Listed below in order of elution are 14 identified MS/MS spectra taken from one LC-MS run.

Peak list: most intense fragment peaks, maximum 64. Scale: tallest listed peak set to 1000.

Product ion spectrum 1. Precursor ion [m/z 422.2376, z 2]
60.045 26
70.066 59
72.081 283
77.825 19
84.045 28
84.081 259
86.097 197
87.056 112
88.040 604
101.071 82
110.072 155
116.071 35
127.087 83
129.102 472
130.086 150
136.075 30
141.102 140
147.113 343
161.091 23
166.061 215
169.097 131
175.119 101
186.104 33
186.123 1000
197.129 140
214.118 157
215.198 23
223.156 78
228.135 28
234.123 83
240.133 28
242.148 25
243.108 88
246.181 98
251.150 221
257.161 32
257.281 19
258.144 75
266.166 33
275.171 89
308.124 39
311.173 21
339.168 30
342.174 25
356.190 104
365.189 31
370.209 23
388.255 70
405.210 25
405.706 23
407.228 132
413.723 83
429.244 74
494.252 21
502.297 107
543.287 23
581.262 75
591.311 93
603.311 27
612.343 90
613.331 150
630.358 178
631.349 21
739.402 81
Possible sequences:
1. NVQNLQK	99%
PTMs: none; Matched intensity: 56%; Cleavages seen: 5 of 6; Order not fixed by the main ion series: N1-V2
Matched peaks: 72.081 is imm(V); 84.045 is imm(Q-NH3); 84.081 is imm(K-NH3); 86.097 is imm(L/I); 87.056 is a1; 101.071 is imm(Q); 129.102 is y1-H2O; 130.086 is y1-NH3; 147.113 is y1; 186.123 is a2; 214.118 is b2; 228.135 is int. VQ; 242.148 is int. LQ; 243.108 is int. QN; 257.161 is y2-H2O; 258.144 is y2-NH3; 275.171 is y2; 342.174 is b3; 356.190 is int. QNL; 388.255 is y3; 413.723 is precursor-NH3++; 502.297 is y4; 613.331 is y5-NH3; 630.358 is y5

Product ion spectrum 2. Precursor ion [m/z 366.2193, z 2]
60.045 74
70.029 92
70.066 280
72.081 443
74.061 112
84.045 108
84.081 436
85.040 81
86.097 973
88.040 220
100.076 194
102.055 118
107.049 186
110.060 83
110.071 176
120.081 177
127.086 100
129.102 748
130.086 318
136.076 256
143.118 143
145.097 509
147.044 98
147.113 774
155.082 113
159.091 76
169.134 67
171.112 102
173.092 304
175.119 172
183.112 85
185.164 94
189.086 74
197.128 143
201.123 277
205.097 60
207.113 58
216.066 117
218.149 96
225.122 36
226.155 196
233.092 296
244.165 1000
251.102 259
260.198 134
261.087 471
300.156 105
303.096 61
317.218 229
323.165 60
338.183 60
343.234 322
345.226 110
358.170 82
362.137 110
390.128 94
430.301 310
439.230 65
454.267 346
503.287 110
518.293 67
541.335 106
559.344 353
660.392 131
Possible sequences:
1. ATELGLK	99%
PTMs: none; Matched intensity: 43%; Cleavages seen: 6 of 6; Order not fixed by the main ion series: none
Matched peaks: 74.061 is imm(T); 84.045 is imm(E-H2O); 84.081 is imm(K-NH3); 86.097 is imm(L/I); 102.055 is imm(E); 129.102 is y1-H2O; 130.086 is y1-NH3; 145.097 is a2; 147.113 is y1; 155.082 is b2-H2O; 173.092 is b2; 260.198 is y2; 300.156 is int. ELG; 317.218 is y3; 430.301 is y4; 541.335 is y5-H2O; 559.344 is y5; 660.392 is y6

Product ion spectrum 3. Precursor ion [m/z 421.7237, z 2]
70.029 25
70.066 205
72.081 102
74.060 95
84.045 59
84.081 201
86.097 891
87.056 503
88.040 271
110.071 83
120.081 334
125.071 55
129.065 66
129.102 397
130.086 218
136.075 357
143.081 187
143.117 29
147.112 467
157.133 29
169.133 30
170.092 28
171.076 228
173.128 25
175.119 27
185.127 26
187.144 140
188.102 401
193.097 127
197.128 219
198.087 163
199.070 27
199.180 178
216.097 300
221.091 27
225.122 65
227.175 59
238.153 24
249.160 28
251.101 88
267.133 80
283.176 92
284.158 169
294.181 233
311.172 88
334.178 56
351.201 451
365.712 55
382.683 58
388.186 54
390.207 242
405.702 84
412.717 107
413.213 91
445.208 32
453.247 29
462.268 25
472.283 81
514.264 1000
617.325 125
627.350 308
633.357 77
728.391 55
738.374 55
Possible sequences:
1. NTIYGFK	99%
PTMs: none; Matched intensity: 66%; Cleavages seen: 6 of 6; Order not fixed by the main ion series: none
Matched peaks: 74.060 is imm(T); 84.081 is imm(K-NH3); 86.097 is imm(L/I); 87.056 is a1; 120.081 is imm(F); 129.102 is y1-H2O; 130.086 is y1-NH3; 136.075 is imm(Y); 147.112 is y1; 188.102 is a2; 193.097 is int. YG-CO; 198.087 is b2-H2O; 199.070 is b2-NH3; 216.097 is b2; 221.091 is int. YG; 294.181 is y2; 311.172 is b3-H2O; 334.178 is y3-NH3; 351.201 is y3; 412.717 is precursor-H2O++; 413.213 is precursor-NH3++; 514.264 is y4; 627.350 is y5; 728.391 is y6

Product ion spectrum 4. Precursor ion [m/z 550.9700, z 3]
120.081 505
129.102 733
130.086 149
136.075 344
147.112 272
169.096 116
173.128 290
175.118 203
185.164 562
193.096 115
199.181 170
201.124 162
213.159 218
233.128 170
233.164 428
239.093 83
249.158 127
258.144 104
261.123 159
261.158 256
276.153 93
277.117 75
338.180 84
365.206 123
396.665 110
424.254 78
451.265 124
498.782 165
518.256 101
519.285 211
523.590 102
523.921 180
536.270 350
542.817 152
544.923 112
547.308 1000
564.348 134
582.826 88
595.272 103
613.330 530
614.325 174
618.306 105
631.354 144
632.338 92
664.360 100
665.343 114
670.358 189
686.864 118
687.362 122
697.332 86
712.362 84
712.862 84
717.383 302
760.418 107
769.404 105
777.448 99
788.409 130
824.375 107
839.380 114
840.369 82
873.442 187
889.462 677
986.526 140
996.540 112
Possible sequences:
1. IFEPAPPTKPNGGIGR	99%
PTMs: none; Matched intensity: 27%; Cleavages seen: 8 of 15; Order not fixed by the main ion series: P7-K9, P10-G15
Matched peaks: 120.081 is imm(F); 175.118 is y1; 233.164 is a2; 261.158 is b2; 424.254 is int. PPTK; 498.782 is y10++; 547.308 is y11++; 582.826 is y12++; 631.354 is y13++; 670.358 is y7; 686.864 is y14-H2O++; 687.362 is y14-NH3++; 769.404 is y15++
Probable second peptide in the scan: LLDRDPYLKPYEK, 3+, precursor 550.63. Ions: 147.112 is y1; 276.153 is y2; 536.270 is y4; 613.330 is b5; 664.360 is y5; 777.448 is y6; 873.442 is b7; 986.526 is b8

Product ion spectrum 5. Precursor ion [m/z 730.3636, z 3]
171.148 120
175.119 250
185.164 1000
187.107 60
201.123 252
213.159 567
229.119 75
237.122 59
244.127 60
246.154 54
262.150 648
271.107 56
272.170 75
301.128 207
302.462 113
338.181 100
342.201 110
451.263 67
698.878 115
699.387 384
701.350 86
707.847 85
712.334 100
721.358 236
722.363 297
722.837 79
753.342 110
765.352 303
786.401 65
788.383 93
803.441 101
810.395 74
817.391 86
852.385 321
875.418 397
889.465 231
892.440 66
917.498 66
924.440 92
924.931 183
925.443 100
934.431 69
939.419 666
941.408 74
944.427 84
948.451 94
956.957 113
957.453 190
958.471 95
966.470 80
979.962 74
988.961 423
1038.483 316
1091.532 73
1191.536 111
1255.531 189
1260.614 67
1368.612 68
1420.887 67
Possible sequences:
1. IVEVDKHIGC[Carbamidomethyl]VSSGLM[Oxidation]ADSR	99%
PTMs: carbamidomethylation on C10 and oxidation on M16; Matched intensity: 65%; Cleavages seen: 12 of 19; Order not fixed by the main ion series: I1-V2, V4-D5, G9-C10, G14-D18
Matched peaks: 175.119 is y1; 185.164 is a2; 187.107 is int. VS; 201.123 is int. VE-CO; 213.159 is b2; 229.119 is int. VE; 244.127 is int. DK; 262.150 is y2; 342.201 is b3; 753.342 is y14++; 765.352 is y7; 788.383 is y8-CH4SO; 803.441 is b7-H2O; 817.391 is y15++; 852.385 is y8; 875.418 is y9-CH4SO; 892.440 is y17-CH4SO++; 917.498 is b8-NH3; 924.440 is y17++; 939.419 is y9; 956.957 is y18-CH4SO++; 957.453 is y18-CH4SO++ 13C; 979.962 is y18-H2O++; 988.961 is y18++; 1038.483 is y10; 1191.536 is y12-CH4SO; 1255.531 is y12; 1368.612 is y13

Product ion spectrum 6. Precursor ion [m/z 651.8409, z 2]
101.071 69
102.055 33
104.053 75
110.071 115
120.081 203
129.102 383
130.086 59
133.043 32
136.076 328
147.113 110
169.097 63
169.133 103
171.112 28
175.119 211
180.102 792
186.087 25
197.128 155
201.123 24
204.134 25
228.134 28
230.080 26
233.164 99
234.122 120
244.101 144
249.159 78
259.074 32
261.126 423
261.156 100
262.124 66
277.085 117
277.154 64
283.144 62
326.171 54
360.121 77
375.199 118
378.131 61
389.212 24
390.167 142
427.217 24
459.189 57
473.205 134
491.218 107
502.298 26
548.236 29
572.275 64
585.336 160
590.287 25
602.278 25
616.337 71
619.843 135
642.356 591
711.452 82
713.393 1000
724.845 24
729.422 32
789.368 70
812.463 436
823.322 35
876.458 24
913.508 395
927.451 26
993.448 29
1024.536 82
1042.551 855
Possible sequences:
1. LM[Oxidation]ETVAGPLAER	99%
PTMs: oxidation on M2; Matched intensity: 61%; Cleavages seen: 8 of 11; Order not fixed by the main ion series: L1-M2, P8-L9, A10-E11
Matched peaks: 102.055 is imm(E); 104.053 is imm(M); 171.112 is int. VA; 175.119 is y1; 197.128 is b2-CH4SO; 201.123 is int. TV; 228.134 is int. VAG; 259.074 is int. M[Oxidation]E-H2O; 261.126 is b2; 277.085 is int. M[Oxidation]E; 326.171 is b3-CH4SO; 360.121 is int. M[Oxidation]ET-H2O; 375.199 is y3; 378.131 is int. M[Oxidation]ET; 390.167 is b3; 427.217 is b4-CH4SO; 473.205 is b4-H2O; 491.218 is b4; 572.275 is b5-H2O; 585.336 is y5; 590.287 is b5; 619.843 is precursor-CH4SO++; 642.356 is y6; 713.393 is y7; 812.463 is y8; 913.508 is y9; 1024.536 is y10-H2O; 1042.551 is y10
Probable second peptide in the scan: MSMKEVDEQM[Oxidation]LNIQNK, 3+, precursor 651.97. Ions: 147.113 is y1; 261.156 is y2; 389.212 is y3; 502.298 is y4; 616.337 is y5; 729.422 is y6; 876.458 is y7

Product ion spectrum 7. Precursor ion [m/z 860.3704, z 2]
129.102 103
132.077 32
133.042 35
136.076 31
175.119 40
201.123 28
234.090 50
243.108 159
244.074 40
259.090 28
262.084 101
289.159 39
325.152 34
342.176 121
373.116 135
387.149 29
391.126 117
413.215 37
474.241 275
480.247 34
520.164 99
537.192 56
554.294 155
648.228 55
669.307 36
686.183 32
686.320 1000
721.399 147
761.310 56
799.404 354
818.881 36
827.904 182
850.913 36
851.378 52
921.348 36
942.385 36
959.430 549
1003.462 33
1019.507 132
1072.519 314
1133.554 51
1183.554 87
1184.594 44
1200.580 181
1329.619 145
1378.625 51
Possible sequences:
1. C[Carbamidomethyl]TEEQLC[Carbamidomethyl]LPDGQGGR	90%
PTMs: carbamidomethylation on C1 and carbamidomethylation on C7; Matched intensity: 73%; Cleavages seen: 10 of 14; Order not fixed by the main ion series: C1-T2, P9-D10, G11-Q12
Matched peaks: 133.042 is a1; 175.119 is y1; 234.090 is a2; 243.108 is int. GQG; 244.074 is b2-H2O; 259.090 is int. EE; 262.084 is b2; 289.159 is y3; 373.116 is b3-H2O; 387.149 is int. EEQ; 391.126 is b3; 474.241 is y5; 520.164 is b4; 648.228 is b5; 686.320 is y7; 761.310 is b6; 799.404 is y8; 851.378 is precursor-H2O++; 921.348 is b7; 959.430 is y9; 1072.519 is y10; 1183.554 is y11-NH3; 1200.580 is y11; 1329.619 is y12

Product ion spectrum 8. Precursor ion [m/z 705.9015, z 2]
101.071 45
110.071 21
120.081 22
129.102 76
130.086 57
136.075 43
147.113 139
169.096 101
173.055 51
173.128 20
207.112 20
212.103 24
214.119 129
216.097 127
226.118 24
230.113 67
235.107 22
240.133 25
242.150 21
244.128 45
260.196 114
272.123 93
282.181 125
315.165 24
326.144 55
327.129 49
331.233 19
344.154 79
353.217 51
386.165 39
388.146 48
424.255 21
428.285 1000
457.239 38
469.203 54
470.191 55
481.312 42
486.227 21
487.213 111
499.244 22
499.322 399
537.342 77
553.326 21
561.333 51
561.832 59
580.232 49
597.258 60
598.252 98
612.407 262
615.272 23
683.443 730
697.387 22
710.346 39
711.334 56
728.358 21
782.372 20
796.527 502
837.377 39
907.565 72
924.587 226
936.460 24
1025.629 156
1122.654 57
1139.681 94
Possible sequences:
1. GDVNTQIALAPAIK	99%
PTMs: none; Matched intensity: 89%; Cleavages seen: 12 of 13; Order not fixed by the main ion series: G1-D2
Matched peaks: 101.071 is imm(Q); 129.102 is y1-H2O; 130.086 is y1-NH3; 147.113 is y1; 169.096 is int. AP; 173.055 is b2; 212.103 is int. TQ-H2O; 214.119 is int. VN; 216.097 is int. NT; 230.113 is int. TQ; 240.133 is int. APA; 242.150 is int. QI; 244.128 is a3; 260.196 is y2; 272.123 is b3; 282.181 is int. LAP; 315.165 is int. VNT; 326.144 is int. NTQ-H2O; 331.233 is y3; 344.154 is int. NTQ; 353.217 is int. ALAP; 386.165 is b4; 428.285 is y4; 457.239 is int. NTQI; 469.203 is b5-H2O; 470.191 is b5-NH3; 487.213 is b5; 499.322 is y5; 561.333 is y11-H2O++; 561.832 is y11-NH3++; 597.258 is b6-H2O; 612.407 is y6; 615.272 is b6; 683.443 is y7; 697.387 is precursor-NH3++; 710.346 is b7-H2O; 711.334 is b7-NH3; 728.358 is b7; 782.372 is b8-NH3; 796.527 is y8; 907.565 is y9-NH3; 924.587 is y9; 1025.629 is y10; 1122.654 is y11-NH3; 1139.681 is y11

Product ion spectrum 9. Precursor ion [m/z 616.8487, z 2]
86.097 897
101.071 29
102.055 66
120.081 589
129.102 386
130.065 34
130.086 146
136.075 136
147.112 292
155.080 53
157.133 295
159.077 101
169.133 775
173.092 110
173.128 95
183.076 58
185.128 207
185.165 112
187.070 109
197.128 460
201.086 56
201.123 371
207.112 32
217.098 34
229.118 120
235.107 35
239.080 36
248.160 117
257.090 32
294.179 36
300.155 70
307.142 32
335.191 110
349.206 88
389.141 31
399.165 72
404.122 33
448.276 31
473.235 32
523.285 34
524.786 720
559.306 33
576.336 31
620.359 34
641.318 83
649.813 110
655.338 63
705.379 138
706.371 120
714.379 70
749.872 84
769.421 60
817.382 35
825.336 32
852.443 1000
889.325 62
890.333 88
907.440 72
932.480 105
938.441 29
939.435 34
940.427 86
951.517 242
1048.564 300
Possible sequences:
1. IAPVFEQLSTK	99%
PTMs: none; Matched intensity: 74%; Cleavages seen: 9 of 10; Order not fixed by the main ion series: I1-A2
Matched peaks: 86.097 is imm(L/I); 101.071 is imm(Q); 102.055 is imm(E); 120.081 is imm(F); 129.102 is y1-H2O; 130.086 is y1-NH3; 147.112 is y1; 157.133 is a2; 169.133 is int. PV-CO; 173.128 is int. LS-CO; 185.128 is b2; 197.128 is int. PV; 201.123 is int. LS; 248.160 is y2; 335.191 is y3; 448.276 is y4; 473.235 is int. PVFE; 524.786 is y9++; 559.306 is y5-NH3; 576.336 is y5; 705.379 is y6; 714.379 is int. PVFEQL; 852.443 is y7; 951.517 is y8; 1048.564 is y9

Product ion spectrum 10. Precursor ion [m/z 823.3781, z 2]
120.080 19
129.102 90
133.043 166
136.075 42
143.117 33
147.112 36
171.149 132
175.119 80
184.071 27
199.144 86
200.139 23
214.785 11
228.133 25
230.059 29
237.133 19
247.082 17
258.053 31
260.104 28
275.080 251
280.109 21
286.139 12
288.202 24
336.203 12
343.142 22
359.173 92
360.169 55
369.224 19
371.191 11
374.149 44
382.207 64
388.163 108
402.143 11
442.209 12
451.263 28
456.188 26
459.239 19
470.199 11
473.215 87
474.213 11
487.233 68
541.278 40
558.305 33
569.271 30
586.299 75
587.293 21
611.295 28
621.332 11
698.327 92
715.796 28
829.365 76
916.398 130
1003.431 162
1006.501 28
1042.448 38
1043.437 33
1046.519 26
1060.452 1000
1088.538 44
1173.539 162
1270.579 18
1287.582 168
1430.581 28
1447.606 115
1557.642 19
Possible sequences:
1. VVC[Carbamidomethyl]NIGSSMSC[Carbamidomethyl]YLR	99%
PTMs: carbamidomethylation on C3 and carbamidomethylation on C11; Matched intensity: 81%; Cleavages seen: 12 of 13; Order not fixed by the main ion series: none
Matched peaks: 133.043 is imm(C(cam)); 136.075 is imm(Y); 171.149 is a2; 175.119 is y1; 199.144 is b2; 200.139 is int. NI-CO; 228.133 is int. NI; 260.104 is int. VC[Carbamidomethyl]; 275.080 is int. C[Carbamidomethyl]N; 288.202 is y2; 359.173 is b3; 374.149 is int. VC[Carbamidomethyl]N; 388.163 is int. C[Carbamidomethyl]NI; 451.263 is y3; 456.188 is b4-NH3; 473.215 is b4; 487.233 is int. VC[Carbamidomethyl]NI; 558.305 is a5; 569.271 is b5-NH3; 586.299 is b5; 611.295 is y4; 698.327 is y5; 715.796 is y12-NH3++; 829.365 is y6; 916.398 is y7; 1003.431 is y8; 1042.448 is y9-H2O; 1060.452 is y9; 1173.539 is y10; 1287.582 is y11; 1430.581 is y12-NH3; 1447.606 is y12

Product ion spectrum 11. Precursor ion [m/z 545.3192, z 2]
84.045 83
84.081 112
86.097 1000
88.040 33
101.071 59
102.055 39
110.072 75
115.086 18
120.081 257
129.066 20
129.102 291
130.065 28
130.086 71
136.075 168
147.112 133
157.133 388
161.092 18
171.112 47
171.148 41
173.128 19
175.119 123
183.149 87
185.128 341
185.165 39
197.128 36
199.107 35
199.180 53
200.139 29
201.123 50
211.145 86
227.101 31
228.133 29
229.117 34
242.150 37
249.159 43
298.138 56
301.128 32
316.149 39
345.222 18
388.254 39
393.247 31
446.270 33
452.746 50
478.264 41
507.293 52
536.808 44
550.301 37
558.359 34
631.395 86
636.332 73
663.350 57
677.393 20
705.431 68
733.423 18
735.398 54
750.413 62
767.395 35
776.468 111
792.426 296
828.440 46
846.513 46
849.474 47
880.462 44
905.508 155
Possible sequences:
1. ALLGVENFVK	99%
PTMs: none; Matched intensity: 63%; Cleavages seen: 7 of 9; Order not fixed by the main ion series: A1-L2, F8-V9
Matched peaks: 84.045 is imm(E-H2O); 84.081 is imm(K-NH3); 86.097 is imm(L/I); 102.055 is imm(E); 120.081 is imm(F); 129.102 is y1-H2O; 130.086 is y1-NH3; 147.112 is y1; 157.133 is a2; 171.112 is int. LG; 185.128 is b2; 201.123 is int. VE-CO; 229.117 is int. VE; 393.247 is y3; 507.293 is y4; 536.808 is precursor-NH3++; 636.332 is y5; 735.398 is y6; 792.426 is y7; 905.508 is y8
Probable second peptide in the scan: DSIAFAVLQK, 2+, precursor 546.31. Ions: 316.149 is b3; 388.254 is y3; 558.359 is y5; 705.431 is y6; 776.468 is y7

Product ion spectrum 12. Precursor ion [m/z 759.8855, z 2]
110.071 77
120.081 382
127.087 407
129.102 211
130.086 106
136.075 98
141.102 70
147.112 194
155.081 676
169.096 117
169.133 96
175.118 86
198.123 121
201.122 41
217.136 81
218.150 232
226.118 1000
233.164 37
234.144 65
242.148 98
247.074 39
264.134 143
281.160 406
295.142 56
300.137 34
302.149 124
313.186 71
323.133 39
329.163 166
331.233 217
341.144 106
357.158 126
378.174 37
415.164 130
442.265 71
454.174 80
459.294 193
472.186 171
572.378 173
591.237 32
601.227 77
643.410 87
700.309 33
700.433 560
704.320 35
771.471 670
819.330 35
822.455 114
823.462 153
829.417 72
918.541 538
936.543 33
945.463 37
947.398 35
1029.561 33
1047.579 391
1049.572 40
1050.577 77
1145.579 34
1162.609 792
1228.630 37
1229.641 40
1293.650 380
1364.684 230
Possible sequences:
1. GPAMDEFAGALQLAK	99%
PTMs: none; Matched intensity: 80%; Cleavages seen: 13 of 14; Order not fixed by the main ion series: G1-P2
Matched peaks: 120.081 is imm(F); 127.087 is a2; 129.102 is y1-H2O; 130.086 is y1-NH3; 141.102 is int. PA-CO; 147.112 is y1; 155.081 is b2; 169.096 is int. PA; 198.123 is a3; 201.122 is y2-NH3; 218.150 is y2; 226.118 is b3; 242.148 is int. LQ; 247.074 is int. MD; 300.137 is int. PAM; 313.186 is int. ALQ; 329.163 is a4; 331.233 is y3; 357.158 is b4; 415.164 is int. PAMD; 442.265 is y4-NH3; 454.174 is b5-H2O; 459.294 is y4; 472.186 is b5; 572.378 is y5; 601.227 is b6; 643.410 is y6; 700.433 is y7; 771.471 is y8; 819.330 is b8; 918.541 is y9; 947.398 is b10; 1047.579 is y10; 1145.579 is y11-NH3; 1162.609 is y11; 1293.650 is y12; 1364.684 is y13

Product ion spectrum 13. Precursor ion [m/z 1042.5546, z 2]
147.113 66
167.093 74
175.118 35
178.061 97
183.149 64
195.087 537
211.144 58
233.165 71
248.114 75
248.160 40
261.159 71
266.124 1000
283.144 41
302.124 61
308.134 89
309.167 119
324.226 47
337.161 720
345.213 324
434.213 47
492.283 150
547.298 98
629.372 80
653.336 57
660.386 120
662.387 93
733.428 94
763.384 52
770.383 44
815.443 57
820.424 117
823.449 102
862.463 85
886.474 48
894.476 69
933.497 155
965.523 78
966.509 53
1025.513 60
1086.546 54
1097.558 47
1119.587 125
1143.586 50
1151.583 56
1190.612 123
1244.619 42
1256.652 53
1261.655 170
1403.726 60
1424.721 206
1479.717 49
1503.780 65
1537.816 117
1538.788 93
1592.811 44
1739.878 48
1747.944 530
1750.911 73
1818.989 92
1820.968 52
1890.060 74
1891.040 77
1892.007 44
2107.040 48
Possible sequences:
1. GHAAPILYAAWAEAGLFPTK	99%
PTMs: none; Matched intensity: 78%; Cleavages seen: 18 of 19; Order not fixed by the main ion series: G1-H2
Matched peaks: 147.113 is y1; 167.093 is a2; 183.149 is int. PI-CO; 195.087 is b2; 211.144 is int. PI; 233.165 is int. LF-CO; 248.114 is b3-H2O; 248.160 is y2; 261.159 is int. LF; 266.124 is b3; 309.167 is a4; 324.226 is int. PIL; 337.161 is b4; 345.213 is y3; 434.213 is b5; 492.283 is y4; 547.298 is b6; 660.386 is b7; 662.387 is y6; 733.428 is y7; 823.449 is b8; 862.463 is y8; 894.476 is b9; 933.497 is y9; 965.523 is b10; 1119.587 is y10; 1151.583 is b11; 1190.612 is y11; 1244.619 is y12-NH3; 1261.655 is y12; 1424.721 is y13; 1479.717 is b15; 1537.816 is y14; 1592.811 is b16; 1739.878 is b17; 1747.944 is y16; 1818.989 is y17

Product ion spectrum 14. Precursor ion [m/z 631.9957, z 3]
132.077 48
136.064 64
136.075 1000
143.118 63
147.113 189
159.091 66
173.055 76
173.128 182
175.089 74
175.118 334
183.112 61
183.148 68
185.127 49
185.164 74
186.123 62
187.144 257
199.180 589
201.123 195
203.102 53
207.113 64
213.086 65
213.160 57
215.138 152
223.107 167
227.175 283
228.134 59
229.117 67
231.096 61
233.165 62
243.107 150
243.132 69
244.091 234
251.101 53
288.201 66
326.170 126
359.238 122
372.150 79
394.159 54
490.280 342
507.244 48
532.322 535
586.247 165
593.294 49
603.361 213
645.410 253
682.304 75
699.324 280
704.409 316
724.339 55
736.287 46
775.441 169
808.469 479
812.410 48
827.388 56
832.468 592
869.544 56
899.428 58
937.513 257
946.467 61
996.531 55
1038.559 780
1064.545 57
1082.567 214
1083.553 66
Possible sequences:
1. NQEVDIISYGATIMAIR	99%
PTMs: none; Matched intensity: 39%; Cleavages seen: 13 of 16; Order not fixed by the main ion series: N1-Q2, V4-D5, S8-Y9
Matched peaks: 136.075 is imm(Y); 175.118 is y1; 243.107 is b2; 288.201 is y2; 359.238 is y3; 372.150 is b3; 490.280 is y4; 586.247 is b5; 603.361 is y5; 682.304 is b6-NH3; 699.324 is b6; 704.409 is y6; 775.441 is y7; 812.410 is b7; 832.468 is y8; 1064.545 is y10-H2O; 1082.567 is y10
Probable second peptide in the scan: LLTEYLPFLR, 2+, precursor 632.87. Ions: 227.175 is b2; 532.322 is y4; 645.410 is y5; 808.469 is y6; 937.513 is y7; 1038.559 is y8

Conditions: Material from Nasonia vitripennis was analysed. The protease here was trypsin. The spectra were recorded on Q Exactive HF.